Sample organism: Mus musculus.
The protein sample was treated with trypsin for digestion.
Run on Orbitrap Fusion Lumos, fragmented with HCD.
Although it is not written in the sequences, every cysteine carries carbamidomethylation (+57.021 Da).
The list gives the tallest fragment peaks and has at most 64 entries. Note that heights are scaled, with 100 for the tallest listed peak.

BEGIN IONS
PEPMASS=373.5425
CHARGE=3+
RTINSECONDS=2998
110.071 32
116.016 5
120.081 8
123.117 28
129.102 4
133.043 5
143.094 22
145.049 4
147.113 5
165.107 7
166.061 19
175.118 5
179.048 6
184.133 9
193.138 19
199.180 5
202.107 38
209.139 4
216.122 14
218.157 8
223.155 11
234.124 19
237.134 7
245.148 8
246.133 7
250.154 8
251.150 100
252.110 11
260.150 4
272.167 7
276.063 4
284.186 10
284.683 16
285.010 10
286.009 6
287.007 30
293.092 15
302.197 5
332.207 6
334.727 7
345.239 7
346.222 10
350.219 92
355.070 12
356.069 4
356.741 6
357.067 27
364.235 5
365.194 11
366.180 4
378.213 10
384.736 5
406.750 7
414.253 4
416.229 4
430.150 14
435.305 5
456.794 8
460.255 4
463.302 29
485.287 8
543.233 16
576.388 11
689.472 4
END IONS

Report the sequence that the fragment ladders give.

Precursor: m/z 373.5425; charge: 3+; neutral mass: 1117.606 Da.

y ions: C-terminus first, starting mass water plus a proton (19.018):
y1 179.048: +160.030 = C(+57.02)
y2 293.092: +114.044 = N
y3 430.150: +137.058 = H
y4 543.233: +113.083 = L/I
Step from the final y ion to the whole peptide (MH+): 575.38 = a gap that this step does not resolve

b ladder as read from the N-terminus, with a proton (1.007) as the base:
b2 251.150: +250.143 = a gap consistent with H + L/I
b3 350.219: +99.069 = V
b4 463.302: +113.083 = L/I
b5 576.388: +113.086 = L/I
b6 689.472: +113.084 = L/I
Mass difference, last b ion to MH+ minus H2O: 411.13 = a gap that this step does not resolve

The steps fix (250.143 Da)VLLLHNC, where a mass stands for residues that they leave open. Read L as L or I.

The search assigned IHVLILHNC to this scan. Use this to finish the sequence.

250.143: IH, 250.143 by calculation
The whole peptide comes to 1117.607 Da, against 1117.606 measured.

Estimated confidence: 99%
Assigned peaks: immonium H (110.071), immonium C(cam) (133.043), y1 (179.048), int HV-CO (209.139), a2 (223.155), int HV (237.134), b2 (251.150), int HN (252.110), y2-NH3 (276.063), y2 (293.092), b3-H2O (332.207), b6 2+ (345.239), b3 (350.219), int ILH (364.235), int LHN (365.194), y3 (430.150), a4 (435.305), b4 (463.302), y4 (543.233), b5 (576.388), b6 (689.472)